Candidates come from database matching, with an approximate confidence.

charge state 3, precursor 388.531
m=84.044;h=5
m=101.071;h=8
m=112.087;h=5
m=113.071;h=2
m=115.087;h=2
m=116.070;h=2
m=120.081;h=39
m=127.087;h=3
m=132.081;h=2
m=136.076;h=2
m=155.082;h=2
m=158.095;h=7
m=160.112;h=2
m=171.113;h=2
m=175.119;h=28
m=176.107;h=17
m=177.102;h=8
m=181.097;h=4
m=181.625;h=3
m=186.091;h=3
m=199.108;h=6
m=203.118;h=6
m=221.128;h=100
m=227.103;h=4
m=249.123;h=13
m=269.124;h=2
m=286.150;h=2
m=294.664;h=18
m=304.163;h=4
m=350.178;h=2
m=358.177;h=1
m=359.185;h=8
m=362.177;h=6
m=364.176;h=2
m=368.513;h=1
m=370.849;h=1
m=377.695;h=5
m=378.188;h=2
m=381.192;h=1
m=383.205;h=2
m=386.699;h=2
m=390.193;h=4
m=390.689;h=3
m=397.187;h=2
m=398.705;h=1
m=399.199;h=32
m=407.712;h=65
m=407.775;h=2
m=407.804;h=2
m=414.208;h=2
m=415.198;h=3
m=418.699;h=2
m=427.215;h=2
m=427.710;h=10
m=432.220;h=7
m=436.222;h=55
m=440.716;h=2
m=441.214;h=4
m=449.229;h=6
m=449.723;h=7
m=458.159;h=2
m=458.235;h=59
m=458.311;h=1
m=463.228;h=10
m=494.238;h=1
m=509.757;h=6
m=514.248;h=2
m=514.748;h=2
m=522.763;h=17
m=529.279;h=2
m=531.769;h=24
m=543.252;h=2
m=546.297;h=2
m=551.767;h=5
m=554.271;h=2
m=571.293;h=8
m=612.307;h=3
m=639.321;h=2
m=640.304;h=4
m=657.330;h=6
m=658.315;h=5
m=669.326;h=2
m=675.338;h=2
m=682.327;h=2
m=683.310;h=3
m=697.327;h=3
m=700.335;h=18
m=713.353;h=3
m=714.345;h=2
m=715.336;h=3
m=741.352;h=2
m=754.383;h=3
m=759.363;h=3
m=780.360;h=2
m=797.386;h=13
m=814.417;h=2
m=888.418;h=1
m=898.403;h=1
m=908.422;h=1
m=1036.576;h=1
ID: TFTPERQER
Confidence in the match: 99%
Alternatives: none
Formula: C49H78N16O17
Theoretical neutral mass: 1162.5731 Da
Explained intensity: 67%
Order taken from the database: none
Identified fragments: {"Imm-E-H2O": 84.044, "Imm-Q": 101.071, "Imm-R-NH3": 112.087, "Imm-F": 120.081, "internal TP-CO": 171.113, "y1": 175.119, "internal TP-H2O": 181.097, "internal TP": 199.108, "a2": 221.128, "internal PE": 227.103, "b2": 249.123, "y2-H2O": 286.150, "y4²⁺": 294.664, "y2": 304.163, "b6-NH3²⁺": 358.177, "y5²⁺": 359.185, "internal PER": 383.205, "y6-H2O²⁺": 398.705, "y6-NH3²⁺": 399.199, "y6²⁺": 407.712, "y3-H2O": 414.208, "y3-NH3": 415.198, "y3": 432.220, "y7-H2O²⁺": 449.229, "y7-NH3²⁺": 449.723, "y7²⁺": 458.235, "y8-H2O²⁺": 522.763, "y8²⁺": 531.769, "internal ERQE": 543.252, "y4-NH3": 571.293, "internal PERQE": 640.304, "y5-NH3": 700.335, "b6-NH3": 715.336, "y6-NH3": 797.386, "y6": 814.417}

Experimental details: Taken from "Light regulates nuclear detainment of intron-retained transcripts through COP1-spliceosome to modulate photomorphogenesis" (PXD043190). Organism of origin: Arabidopsis thaliana. Digestion protease: trypsin. The instrument in this experiment was Orbitrap Fusion; ions were fragmented by HCD.